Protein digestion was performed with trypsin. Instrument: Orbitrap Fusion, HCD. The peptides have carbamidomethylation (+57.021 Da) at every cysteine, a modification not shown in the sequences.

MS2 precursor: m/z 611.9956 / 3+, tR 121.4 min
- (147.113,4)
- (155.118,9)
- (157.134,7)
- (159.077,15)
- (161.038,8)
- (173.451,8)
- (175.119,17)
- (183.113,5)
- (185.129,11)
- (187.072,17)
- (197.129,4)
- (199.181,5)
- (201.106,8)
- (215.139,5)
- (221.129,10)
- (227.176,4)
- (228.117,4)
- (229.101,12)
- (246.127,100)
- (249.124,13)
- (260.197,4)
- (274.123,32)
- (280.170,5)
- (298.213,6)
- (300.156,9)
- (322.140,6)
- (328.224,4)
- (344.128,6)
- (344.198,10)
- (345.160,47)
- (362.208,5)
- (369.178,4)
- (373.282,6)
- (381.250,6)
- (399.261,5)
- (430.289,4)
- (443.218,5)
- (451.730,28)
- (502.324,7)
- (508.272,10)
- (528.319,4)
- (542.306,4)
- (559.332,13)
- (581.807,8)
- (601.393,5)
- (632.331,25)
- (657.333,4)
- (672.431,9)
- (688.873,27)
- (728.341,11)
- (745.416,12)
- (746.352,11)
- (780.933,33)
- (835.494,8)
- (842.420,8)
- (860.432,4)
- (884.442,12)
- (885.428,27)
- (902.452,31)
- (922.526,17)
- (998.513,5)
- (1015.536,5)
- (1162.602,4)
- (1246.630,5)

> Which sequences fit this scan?
  CLALLTFLPMDEVRR [99%]

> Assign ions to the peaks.
internal-LA-CO at 157.134, y1 at 175.119, internal-LA at 185.129, internal-LT-H2O at 197.129, internal-LL-CO at 199.181, internal-PM-CO at 201.106, internal-LT at 215.139, internal-TF-CO at 221.129, internal-LL at 227.176, internal-PM at 229.101, a2 at 246.127, internal-TF at 249.124, b2 at 274.123, y4 2+ at 280.170, internal-LAL at 298.213, internal-LLT at 328.224, internal-PMD at 344.128, internal-LTF-H2O at 344.198, b3 at 345.160, internal-LTF at 362.208, internal-ALLT at 399.261, y3 at 430.289, y7-NH3 2+ at 443.218, y7 2+ at 451.730, y8 2+ at 508.272, y4-NH3 at 542.306, y4 at 559.332, y9 2+ at 581.807, y10 2+ at 632.331, y5-NH3 at 657.333, y11 2+ at 688.873, internal-PMDEVR at 728.341, y12 2+ at 745.416, y13 2+ at 780.933, y7-H2O at 884.442, y7-NH3 at 885.428, y7 at 902.452, y8-NH3 at 998.513, y8 at 1015.536, y9 at 1162.602, y10-NH3 at 1246.630

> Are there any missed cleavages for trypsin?
It contains 1, located after R14.

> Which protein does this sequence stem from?
Tyrosine--tRNA ligase (tyrS, Q8RH57), residues 268 to 282.

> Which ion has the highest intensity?
Peak m/z 246.127 -> a2: the first 2 residues (CL), charge 1+, minus CO.